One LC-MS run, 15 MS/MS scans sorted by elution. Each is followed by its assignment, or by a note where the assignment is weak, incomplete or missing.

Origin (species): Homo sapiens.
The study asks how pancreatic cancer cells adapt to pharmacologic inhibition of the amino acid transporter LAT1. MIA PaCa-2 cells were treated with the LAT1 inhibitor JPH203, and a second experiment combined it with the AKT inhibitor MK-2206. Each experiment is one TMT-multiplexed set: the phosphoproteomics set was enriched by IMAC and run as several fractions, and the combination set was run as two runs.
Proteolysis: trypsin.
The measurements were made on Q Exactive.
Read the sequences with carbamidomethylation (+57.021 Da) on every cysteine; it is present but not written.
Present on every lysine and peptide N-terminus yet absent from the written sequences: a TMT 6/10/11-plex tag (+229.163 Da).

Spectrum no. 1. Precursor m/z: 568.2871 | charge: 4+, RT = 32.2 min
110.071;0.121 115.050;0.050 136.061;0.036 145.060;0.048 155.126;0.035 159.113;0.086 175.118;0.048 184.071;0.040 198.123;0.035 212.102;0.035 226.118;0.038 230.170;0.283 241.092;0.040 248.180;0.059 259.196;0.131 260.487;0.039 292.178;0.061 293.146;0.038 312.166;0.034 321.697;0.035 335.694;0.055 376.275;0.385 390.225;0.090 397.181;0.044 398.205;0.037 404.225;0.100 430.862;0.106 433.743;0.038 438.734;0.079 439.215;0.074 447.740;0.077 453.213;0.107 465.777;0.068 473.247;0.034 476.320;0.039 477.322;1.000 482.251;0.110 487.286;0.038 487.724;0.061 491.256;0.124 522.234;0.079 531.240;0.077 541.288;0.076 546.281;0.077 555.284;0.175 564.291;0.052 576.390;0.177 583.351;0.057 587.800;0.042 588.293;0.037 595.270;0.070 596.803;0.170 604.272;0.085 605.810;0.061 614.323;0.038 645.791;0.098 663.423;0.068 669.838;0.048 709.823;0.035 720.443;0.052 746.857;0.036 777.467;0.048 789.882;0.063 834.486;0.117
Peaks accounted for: 376.28 y1 +K, 477.32 y2 +T, 576.39 y3 +V, 663.42 y4 +S, 720.44 y5 +G, 777.47 y6 +G, 834.49 y7 +G, 453.21 b6^2+, 604.27 b9^2+ +SSQ, 583.35 b4-H3PO4, 292.18 b4-H3PO4^2+, 335.69 b5-H3PO4^2+, 404.23 b6-H3PO4^2+, 447.74 b7-H3PO4^2+, 487.72 b7-H2O^2+, 491.26 b8-H3PO4^2+, 531.24 b8-H2O^2+, 555.28 b9-H3PO4^2+, 595.27 b9-H2O^2+, 605.81 b10-H3PO4^2+, 645.79 b10-H2O^2+, 669.84 b11-H3PO4^2+, 709.82 b11-H2O^2+, 259.20 a1, 115.05 int. GG, 145.06 int. GS, 110.07 imm H, 230.17 cleaved tag
Likeliest peptide: GRAS(ph)SHSSQTQGGGSVTK [very likely]; alternatively GRASS(ph)HSSQTQGGGSVTK [long shot]

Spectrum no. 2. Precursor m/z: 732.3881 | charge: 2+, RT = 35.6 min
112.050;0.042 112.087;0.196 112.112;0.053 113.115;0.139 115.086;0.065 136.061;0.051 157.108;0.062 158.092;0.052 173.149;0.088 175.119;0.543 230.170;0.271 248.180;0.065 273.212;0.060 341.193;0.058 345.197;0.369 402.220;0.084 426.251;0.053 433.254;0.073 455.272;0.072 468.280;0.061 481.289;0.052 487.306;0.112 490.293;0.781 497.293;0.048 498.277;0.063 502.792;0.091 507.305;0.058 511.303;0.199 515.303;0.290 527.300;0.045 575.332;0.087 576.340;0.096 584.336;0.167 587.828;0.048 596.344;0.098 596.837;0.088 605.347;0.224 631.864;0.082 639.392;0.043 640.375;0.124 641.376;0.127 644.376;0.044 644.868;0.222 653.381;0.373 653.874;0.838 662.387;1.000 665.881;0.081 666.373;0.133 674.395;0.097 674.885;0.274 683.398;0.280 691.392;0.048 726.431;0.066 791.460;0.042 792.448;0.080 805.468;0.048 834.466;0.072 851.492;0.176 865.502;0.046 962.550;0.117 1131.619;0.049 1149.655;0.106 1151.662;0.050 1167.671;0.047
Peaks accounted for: 175.12 y1 +R, 345.20 b1 +D, 402.22 b2 +G, 515.30 b3 +L, 157.11 y1-H2O, 158.09 y1-NH3, 498.28 y4-NH3, 511.30 y9-H3PO4^2+, 497.29 b3-H2O, 851.49 b6-H3PO4, 426.25 b6-H3PO4^2+, 596.34 b9-H3PO4^2+, 487.31 a3, 683.40 precursor-H3PO4^2+, 341.19 int. PSR, 112.09 imm R-NH3, 230.17 cleaved tag
Likeliest peptide: DGLPRT(ph)PSRR [likely]; alternatively DGLPRTPS(ph)RR [long shot]

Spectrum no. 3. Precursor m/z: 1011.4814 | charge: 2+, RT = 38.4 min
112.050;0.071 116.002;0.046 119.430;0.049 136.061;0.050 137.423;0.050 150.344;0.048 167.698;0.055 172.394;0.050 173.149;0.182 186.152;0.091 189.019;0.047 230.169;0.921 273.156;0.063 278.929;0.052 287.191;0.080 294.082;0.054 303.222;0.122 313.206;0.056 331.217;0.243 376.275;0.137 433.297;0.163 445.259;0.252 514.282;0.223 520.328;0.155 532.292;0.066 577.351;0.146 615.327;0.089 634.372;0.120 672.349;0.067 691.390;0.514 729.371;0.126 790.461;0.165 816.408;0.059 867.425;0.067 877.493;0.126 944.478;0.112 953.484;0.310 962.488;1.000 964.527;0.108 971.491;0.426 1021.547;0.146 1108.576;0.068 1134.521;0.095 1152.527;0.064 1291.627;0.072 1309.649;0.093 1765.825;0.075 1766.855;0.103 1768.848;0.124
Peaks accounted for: 376.28 y1 +K, 433.30 y2 +G, 520.33 y3 +S, 577.35 y4 +G, 634.37 y5 +G, 691.39 y6 +G, 790.46 y7 +V, 877.49 y8 +S, 964.53 y9 +S, 1021.55 y10 +G, 1108.58 y11 +S, 1309.65 y14 +GGS, 331.22 b1 +T, 445.26 b2 +N, 532.29 b3 +S, 514.28 b3-H2O, 615.33 b4-H3PO4, 672.35 b5-H3PO4, 729.37 b6-H3PO4, 816.41 b7-H3PO4, 1134.52 b11-H3PO4, 303.22 a1, 962.49 precursor-H3PO4^2+, 230.17 cleaved tag
Likeliest peptide: TNST(ph)GGSSGSSVGGGSGK [likely]; alternatively TNS(ph)TGGSSGSSVGGGSGK [long shot]

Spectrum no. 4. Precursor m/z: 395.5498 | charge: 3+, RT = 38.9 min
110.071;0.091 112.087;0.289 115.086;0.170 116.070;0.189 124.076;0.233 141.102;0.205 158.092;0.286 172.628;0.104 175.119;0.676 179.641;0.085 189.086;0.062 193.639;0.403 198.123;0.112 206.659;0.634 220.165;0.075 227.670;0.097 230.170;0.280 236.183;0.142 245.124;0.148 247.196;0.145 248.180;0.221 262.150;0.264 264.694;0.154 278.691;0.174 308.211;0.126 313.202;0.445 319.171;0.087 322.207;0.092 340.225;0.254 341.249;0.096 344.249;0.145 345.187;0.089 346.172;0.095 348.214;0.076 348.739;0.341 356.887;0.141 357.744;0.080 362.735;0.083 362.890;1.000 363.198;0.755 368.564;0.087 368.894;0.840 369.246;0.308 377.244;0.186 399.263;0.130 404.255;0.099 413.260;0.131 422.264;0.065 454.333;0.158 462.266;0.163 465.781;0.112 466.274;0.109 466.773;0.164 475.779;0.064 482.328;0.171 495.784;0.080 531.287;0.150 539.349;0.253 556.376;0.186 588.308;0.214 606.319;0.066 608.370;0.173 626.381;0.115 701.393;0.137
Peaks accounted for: 175.12 y1 +R, 262.15 y2 +S, 363.20 y3 +T, 462.27 y4 +V, 193.64 b1^2+ +R, 556.38 b3 +IG, 278.69 b3^2+, 158.09 y1-NH3, 245.12 y2-NH3, 345.19 y3-H2O, 346.17 y3-NH3, 531.29 y5-H3PO4, 588.31 y6-H3PO4, 701.39 y7-H3PO4, 482.33 b2-NH3, 539.35 b3-NH3, 313.20 b4-H3PO4^2+, 362.74 b5-H3PO4^2+, 413.26 b6-H3PO4^2+, 362.89 precursor-H3PO4^3+, 189.09 int. TS, 112.09 imm R-NH3, 230.17 cleaved tag
Likeliest peptide: RIGS(ph)VTSR [near certain]

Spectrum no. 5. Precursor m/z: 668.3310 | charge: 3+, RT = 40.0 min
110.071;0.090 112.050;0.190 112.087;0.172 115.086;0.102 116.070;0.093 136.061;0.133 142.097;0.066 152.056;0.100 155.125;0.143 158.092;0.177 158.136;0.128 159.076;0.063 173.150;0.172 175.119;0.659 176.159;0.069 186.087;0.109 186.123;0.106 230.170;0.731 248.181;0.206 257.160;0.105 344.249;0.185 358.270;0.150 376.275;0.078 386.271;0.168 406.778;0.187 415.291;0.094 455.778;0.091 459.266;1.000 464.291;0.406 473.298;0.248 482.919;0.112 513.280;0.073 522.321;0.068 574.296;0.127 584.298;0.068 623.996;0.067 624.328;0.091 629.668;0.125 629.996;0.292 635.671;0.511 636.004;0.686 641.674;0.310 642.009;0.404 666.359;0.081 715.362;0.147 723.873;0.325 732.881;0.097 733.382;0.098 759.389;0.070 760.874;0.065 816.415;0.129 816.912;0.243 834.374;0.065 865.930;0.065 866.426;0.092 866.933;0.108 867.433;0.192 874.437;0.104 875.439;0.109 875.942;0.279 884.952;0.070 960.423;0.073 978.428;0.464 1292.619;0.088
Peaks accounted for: 175.12 y1 +R, 459.27 y4 +ANV, 574.30 y5 +D, 834.37 y7 +ME, 978.43 y9 +GS, 386.27 b1 +R, 513.28 b4^2+ +KS(ph)D, 158.09 y1-NH3, 257.16 y2-NH3, 960.42 y9-H2O, 406.78 b3-H3PO4^2+, 464.29 b4-H3PO4^2+, 666.36 b8-H3PO4^2+, 723.87 b9-H3PO4^2+, 759.39 b10-H3PO4^2+, 816.42 b11-H3PO4^2+, 635.67 precursor-H3PO4^3+, 186.09 int. AN, 112.09 imm R-NH3, 230.17 cleaved tag, 636.00 precursor-H3PO4^3+ isotope, 816.91 b11-H3PO4^2+ isotope
Likeliest peptide: RKS(ph)DGSMEDANVR [near certain]

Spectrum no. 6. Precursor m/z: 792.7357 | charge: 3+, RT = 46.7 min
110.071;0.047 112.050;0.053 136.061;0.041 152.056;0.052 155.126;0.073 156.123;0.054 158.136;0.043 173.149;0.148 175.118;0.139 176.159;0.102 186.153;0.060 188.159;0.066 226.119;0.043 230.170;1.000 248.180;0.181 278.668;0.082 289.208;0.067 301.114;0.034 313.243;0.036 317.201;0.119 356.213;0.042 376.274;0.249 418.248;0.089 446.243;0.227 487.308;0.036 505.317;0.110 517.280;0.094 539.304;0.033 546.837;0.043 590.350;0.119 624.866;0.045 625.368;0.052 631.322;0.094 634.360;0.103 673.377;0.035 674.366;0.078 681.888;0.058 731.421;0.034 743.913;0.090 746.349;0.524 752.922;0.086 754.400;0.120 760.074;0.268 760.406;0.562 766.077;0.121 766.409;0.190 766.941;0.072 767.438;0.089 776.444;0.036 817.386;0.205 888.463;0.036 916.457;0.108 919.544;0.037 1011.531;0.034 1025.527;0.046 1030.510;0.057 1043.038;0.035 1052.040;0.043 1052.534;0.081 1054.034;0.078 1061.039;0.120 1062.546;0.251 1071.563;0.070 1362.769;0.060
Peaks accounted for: 376.27 y1 +K, 505.32 y2 +E, 634.36 y3 +E, 546.84 y5^2+ +TK, 590.35 y6^2+ +S, 317.20 b1 +S, 446.24 b2 +E, 517.28 b3 +A, 631.32 b4 +N, 746.35 b5 +D, 817.39 b6 +A, 916.46 b7 +V, 487.31 y2-H2O, 624.87 y7-H3PO4^2+, 1362.77 y8-H3PO4, 681.89 y8-H3PO4^2+, 731.42 y9-H3PO4^2+, 766.94 y10-H3PO4^2+, 289.21 a1, 418.25 a2, 888.46 a7, 760.07 precursor-H3PO4^3+, 301.11 int. AND, 230.17 cleaved tag, 625.37 y7-H3PO4^2+ isotope, 760.41 precursor-H3PO4^3+ isotope, 767.44 y10-H3PO4^2+ isotope
Likeliest peptide: SEANDAVNS(ph)STKEEK [likely]; alternatively SEANDAVNSS(ph)TKEEK [long shot]

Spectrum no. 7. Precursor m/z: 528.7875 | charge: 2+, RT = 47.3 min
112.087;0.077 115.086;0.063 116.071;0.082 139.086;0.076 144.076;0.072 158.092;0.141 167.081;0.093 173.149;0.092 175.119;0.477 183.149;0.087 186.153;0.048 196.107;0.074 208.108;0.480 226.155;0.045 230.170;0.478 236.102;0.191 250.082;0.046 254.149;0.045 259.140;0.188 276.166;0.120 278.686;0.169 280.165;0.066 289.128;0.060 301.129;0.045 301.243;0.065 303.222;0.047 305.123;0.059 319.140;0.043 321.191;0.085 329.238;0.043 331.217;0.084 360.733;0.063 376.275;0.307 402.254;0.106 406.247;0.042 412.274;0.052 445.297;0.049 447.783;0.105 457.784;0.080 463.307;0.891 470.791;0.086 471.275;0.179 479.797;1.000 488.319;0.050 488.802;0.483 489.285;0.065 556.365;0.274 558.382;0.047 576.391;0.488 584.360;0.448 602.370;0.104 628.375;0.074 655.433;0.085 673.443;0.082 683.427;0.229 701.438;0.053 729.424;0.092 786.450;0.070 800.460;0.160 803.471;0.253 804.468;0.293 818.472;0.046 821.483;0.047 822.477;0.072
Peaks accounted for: 175.12 y1 +R, 276.17 y2 +T, 488.32 y4 +LV, 331.22 b1 +T, 402.25 b2 +A, 158.09 y1-NH3, 259.14 y2-NH3, 628.38 y6-H3PO4, 471.28 b3-H3PO4, 584.36 b4-H3PO4, 683.43 b5-H3PO4, 303.22 a1, 479.80 precursor-H3PO4^2+, 112.09 imm R-NH3, 230.17 cleaved tag
Likeliest peptide: TAS(ph)LVTR [near certain]

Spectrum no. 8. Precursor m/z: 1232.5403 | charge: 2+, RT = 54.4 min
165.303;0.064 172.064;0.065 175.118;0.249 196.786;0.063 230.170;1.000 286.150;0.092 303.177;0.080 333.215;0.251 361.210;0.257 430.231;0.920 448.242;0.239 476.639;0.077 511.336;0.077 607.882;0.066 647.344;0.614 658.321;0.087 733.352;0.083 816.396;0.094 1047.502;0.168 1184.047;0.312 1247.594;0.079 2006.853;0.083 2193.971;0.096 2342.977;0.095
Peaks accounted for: 175.12 y1 +R, 303.18 y2 +Q, 647.34 y6, 1047.50 y10, 361.21 b1 +M, 448.24 b2 +S, 733.35 b5 +PMG, 286.15 y2-NH3, 430.23 b2-H2O, 658.32 b4-H2O, 816.40 b6-H2O, 333.22 a1, 230.17 cleaved tag
Likeliest peptide: MSPMGTASGSNS(ph)PTSDSASVQR [toss-up]; alternatively MSPMGT(ph)ASGSNSPTSDSASVQR [long shot]; alternatively MSPMGTAS(ph)GSNSPTSDSASVQR [long shot]; alternatively MSPMGTASGS(ph)NSPTSDSASVQR [long shot]

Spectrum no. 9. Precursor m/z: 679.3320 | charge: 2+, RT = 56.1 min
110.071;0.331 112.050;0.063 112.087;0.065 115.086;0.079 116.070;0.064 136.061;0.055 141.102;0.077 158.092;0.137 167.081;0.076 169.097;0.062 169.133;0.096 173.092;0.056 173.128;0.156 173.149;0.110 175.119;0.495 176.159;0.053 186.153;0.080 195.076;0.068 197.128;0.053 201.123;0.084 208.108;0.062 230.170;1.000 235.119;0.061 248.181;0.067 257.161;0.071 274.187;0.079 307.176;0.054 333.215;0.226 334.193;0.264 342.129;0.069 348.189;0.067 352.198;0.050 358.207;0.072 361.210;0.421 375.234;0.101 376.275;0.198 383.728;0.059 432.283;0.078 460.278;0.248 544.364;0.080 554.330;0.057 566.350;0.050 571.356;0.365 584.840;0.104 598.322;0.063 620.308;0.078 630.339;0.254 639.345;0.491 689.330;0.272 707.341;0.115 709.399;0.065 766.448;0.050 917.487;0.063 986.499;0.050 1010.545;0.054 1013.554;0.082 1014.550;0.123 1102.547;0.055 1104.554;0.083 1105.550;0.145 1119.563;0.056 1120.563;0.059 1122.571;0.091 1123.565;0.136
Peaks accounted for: 175.12 y1 +R, 274.19 y2 +V, 375.23 y3 +T, 571.36 y5 +PV, 361.21 b1 +M, 460.28 b2 +V, 620.31 b3 +C, 158.09 y1-NH3, 257.16 y2-NH3, 358.21 y3-NH3, 554.33 y5-NH3, 689.33 b4-H3PO4, 986.50 b7-H3PO4, 333.22 a1, 432.28 a2, 630.34 precursor-H3PO4^2+, 112.09 imm R-NH3, 230.17 cleaved tag
Likeliest peptide: MVCS(ph)PVTVR [near certain]

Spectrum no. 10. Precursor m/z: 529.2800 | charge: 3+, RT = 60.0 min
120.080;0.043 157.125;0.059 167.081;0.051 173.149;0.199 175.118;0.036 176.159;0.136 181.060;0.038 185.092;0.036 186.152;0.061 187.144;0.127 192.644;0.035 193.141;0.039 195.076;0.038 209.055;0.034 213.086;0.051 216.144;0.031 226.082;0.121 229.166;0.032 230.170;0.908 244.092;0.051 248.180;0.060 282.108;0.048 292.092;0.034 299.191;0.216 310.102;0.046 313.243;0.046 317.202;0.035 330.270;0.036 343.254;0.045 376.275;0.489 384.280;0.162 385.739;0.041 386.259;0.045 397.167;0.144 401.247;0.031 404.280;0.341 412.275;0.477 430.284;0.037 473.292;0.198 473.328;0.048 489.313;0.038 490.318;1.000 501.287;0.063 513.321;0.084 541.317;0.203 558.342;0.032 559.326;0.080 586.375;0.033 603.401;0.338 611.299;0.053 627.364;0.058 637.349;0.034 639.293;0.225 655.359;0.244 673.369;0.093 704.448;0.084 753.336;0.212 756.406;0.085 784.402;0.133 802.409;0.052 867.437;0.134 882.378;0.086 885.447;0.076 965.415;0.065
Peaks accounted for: 376.28 y1 +K, 490.32 y2 +N, 603.40 y3 +L, 704.45 y4 +T, 397.17 b1 +S(ph), 639.29 b3 +LE, 753.34 b4 +N, 882.38 b5 +E, 473.29 y2-NH3, 586.38 y3-NH3, 412.28 b2-H3PO4, 541.32 b3-H3PO4, 655.36 b4-H3PO4, 784.40 b5-H3PO4, 885.45 b6-H3PO4, 965.42 b6-H2O, 611.30 a3, 226.08 int. EN-H2O, 244.09 int. EN, 230.17 cleaved tag
Likeliest peptide: S(ph)LENETLNK [near certain]

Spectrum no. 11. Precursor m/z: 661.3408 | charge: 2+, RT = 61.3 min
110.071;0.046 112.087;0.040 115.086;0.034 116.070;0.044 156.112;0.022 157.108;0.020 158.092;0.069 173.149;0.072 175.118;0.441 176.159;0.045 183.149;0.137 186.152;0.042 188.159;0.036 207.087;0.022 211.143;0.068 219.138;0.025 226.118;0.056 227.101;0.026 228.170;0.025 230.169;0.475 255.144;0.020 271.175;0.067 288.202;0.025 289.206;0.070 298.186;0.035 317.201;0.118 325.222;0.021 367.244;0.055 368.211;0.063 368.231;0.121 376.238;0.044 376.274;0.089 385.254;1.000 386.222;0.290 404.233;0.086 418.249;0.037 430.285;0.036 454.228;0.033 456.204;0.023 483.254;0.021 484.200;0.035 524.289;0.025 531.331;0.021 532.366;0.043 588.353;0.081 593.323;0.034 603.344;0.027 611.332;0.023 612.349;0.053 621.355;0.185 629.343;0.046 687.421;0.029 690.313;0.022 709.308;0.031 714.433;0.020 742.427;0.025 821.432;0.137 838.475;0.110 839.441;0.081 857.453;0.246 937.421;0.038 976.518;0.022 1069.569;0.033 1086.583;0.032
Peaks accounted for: 175.12 y1 +R, 288.20 y2 +L, 385.25 y3 +P, 838.48 y7, 317.20 b1 +S, 484.20 b2 +S(ph), 709.31 b4 +PQ, 937.42 b6 +LD, 157.11 y1-H2O, 158.09 y1-NH3, 271.18 y2-NH3, 367.24 y3-H2O, 368.23 y3-NH3, 483.25 y4-NH3, 386.22 b2-H3PO4, 611.33 b4-H3PO4, 839.44 b6-H3PO4, 289.21 a1, 456.20 a2, 612.35 precursor-H3PO4^2+, 183.15 int. PL-CO, 211.14 int. PL, 226.12 int. PQ, 454.23 int. PQLD, 112.09 imm R-NH3, 230.17 cleaved tag
Likeliest peptide: SS(ph)PQLDPLR [near certain]

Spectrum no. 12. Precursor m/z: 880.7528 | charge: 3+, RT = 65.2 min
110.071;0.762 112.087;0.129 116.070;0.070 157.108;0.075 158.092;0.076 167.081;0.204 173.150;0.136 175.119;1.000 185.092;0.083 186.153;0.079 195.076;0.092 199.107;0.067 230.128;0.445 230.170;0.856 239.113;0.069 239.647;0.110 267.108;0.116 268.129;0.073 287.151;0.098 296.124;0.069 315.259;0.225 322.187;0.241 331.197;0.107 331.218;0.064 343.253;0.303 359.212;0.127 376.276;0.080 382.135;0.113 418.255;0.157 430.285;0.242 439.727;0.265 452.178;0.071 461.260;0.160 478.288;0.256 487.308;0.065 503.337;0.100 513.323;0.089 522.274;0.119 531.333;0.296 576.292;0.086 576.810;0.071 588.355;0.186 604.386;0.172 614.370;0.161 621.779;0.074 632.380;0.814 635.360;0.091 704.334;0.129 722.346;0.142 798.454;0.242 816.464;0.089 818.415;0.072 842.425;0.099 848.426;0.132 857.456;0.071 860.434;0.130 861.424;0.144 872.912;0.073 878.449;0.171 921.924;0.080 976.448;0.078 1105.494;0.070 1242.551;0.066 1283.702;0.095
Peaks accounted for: 175.12 y1 +R, 331.22 y2 +R, 478.29 y3 +F, 239.65 y3^2+, 878.45 y7, 439.73 y7^2+, 872.91 y15^2+, 343.25 b1 +L, 430.29 b2 +S, 531.33 b3 +T, 632.38 b4 +T, 157.11 y1-H2O, 158.09 y1-NH3, 461.26 y3-NH3, 576.29 y4-NH3, 860.43 y7-H2O, 861.42 y7-NH3, 976.45 y8-NH3, 1105.49 y9-NH3, 1242.55 y10-NH3, 621.78 y10-NH3^2+, 513.32 b3-H2O, 614.37 b4-H2O, 798.45 b6-H3PO4, 1283.70 b11-H3PO4, 315.26 a1, 503.34 a3, 604.39 a4, 199.11 int. TP, 239.11 int. HE-CO, 267.11 int. HE, 382.14 int. HED, 110.07 imm H, 112.09 imm R-NH3, 230.17 cleaved tag
Likeliest peptide: LSTTPS(ph)PTSSLHEDGVEDFRR [toss-up]; alternatively LSTTPSPTS(ph)SLHEDGVEDFRR [long shot]; alternatively LSTTPSPTSS(ph)LHEDGVEDFRR [long shot]; alternatively LSTTPSPT(ph)SSLHEDGVEDFRR [long shot]

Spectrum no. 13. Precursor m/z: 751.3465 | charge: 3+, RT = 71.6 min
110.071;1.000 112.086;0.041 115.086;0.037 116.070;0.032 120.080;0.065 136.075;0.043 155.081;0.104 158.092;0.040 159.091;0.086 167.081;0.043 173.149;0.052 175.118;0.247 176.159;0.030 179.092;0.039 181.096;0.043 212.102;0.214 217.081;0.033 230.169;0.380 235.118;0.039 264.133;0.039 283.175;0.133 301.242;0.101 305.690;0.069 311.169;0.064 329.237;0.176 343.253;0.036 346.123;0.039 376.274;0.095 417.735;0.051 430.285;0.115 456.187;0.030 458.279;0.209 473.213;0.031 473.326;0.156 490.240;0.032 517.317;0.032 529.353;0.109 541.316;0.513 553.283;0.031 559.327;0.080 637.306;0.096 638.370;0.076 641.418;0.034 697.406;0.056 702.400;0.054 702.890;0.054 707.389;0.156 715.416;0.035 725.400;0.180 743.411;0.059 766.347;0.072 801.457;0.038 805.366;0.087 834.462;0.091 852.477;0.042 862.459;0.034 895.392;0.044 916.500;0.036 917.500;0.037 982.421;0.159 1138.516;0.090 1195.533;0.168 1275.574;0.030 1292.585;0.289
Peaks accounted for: 175.12 y1 +R, 490.24 y3 +WE, 637.31 y4 +F, 766.35 y5 +E, 895.39 y6 +E, 982.42 y7 +S, 1138.52 y9 +GV, 1195.53 y10 +G, 1292.59 y11 +P, 329.24 b1 +V, 458.28 b2 +E, 158.09 y1-NH3, 473.21 y3-NH3, 541.32 b3-H3PO4, 638.37 b4-H3PO4, 725.40 b5-H3PO4, 805.37 b5-H2O, 862.46 b6-H3PO4, 301.24 a1, 430.29 a2, 155.08 int. PG, 212.10 int. PGG, 217.08 int. SE, 235.12 int. HP, 311.17 int. PGGV, 346.12 int. SEE, 110.07 imm H, 112.09 imm R-NH3, 120.08 imm F, 159.09 imm W, 230.17 cleaved tag
Likeliest peptide: VET(ph)PSHPGGVSEEFWER [likely]; alternatively VETPS(ph)HPGGVSEEFWER [long shot]

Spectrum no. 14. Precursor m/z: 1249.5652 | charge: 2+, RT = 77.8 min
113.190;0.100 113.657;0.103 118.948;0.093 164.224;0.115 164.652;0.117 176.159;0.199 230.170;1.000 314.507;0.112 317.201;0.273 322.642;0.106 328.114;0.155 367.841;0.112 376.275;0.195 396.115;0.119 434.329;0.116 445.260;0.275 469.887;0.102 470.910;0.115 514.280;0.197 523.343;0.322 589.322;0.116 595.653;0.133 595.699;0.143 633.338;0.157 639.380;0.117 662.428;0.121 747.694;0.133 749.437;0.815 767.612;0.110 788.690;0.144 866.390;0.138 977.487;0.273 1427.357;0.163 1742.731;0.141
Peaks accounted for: 376.28 y1 +K, 523.34 y2 +F, 749.44 y4 +PE, 317.20 b1 +S, 445.26 b2 +Q, 633.34 b4 +ST, 514.28 b3-H2O, 977.49 b7-H3PO4, 328.11 int. PDD, 230.17 cleaved tag
Likeliest peptide: SQSTT(ph)FNPDDMSEPEFK [likely]; alternatively SQS(ph)TTFNPDDMSEPEFK [long shot]

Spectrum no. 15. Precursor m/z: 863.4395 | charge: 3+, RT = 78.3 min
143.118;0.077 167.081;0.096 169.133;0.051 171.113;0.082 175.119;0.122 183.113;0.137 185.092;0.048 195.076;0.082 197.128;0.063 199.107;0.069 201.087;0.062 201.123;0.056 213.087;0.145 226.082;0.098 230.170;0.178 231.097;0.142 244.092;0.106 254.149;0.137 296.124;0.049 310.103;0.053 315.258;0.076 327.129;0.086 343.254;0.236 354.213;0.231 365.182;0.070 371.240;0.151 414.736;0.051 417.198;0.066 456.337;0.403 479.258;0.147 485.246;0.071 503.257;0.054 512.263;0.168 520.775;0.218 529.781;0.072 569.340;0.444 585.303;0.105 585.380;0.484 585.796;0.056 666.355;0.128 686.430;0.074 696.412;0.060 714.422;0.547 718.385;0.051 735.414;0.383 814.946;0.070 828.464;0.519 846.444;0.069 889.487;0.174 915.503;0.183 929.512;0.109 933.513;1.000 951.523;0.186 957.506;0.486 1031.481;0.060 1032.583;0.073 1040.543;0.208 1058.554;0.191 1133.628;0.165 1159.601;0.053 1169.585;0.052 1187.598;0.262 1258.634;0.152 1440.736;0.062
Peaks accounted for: 175.12 y1 +R, 371.24 y3 +PV, 569.34 y5 +PT, 417.20 y7^2+ +PS(ph), 1031.48 y9 +PT, 343.25 b1 +L, 456.34 b2 +L, 585.38 b3 +E, 714.42 b4 +E, 828.46 b5 +N, 957.51 b6 +E, 1058.55 b7 +T, 1187.60 b8 +E, 1258.63 b9 +A, 354.21 y3-NH3, 735.41 y7-H3PO4, 933.51 y9-H3PO4, 1032.58 y10-H3PO4, 1133.63 y11-H3PO4, 696.41 b4-H2O, 1040.54 b7-H2O, 1169.59 b8-H2O, 1440.74 b11-H2O, 315.26 a1, 686.43 a4, 929.51 a6, 1159.60 a8, 143.12 int. AV-CO, 169.13 int. VP-CO, 171.11 int. AV, 183.11 int. VT-H2O, 197.13 int. VP, 199.11 int. PT, 201.09 int. EA, 201.12 int. VT, 213.09 int. ET-H2O, 226.08 int. EN-H2O, 231.10 int. ET, 244.09 int. EN, 230.17 cleaved tag
Likeliest peptide: LLEENETEAVTVPTPS(ph)PTPVR [near certain]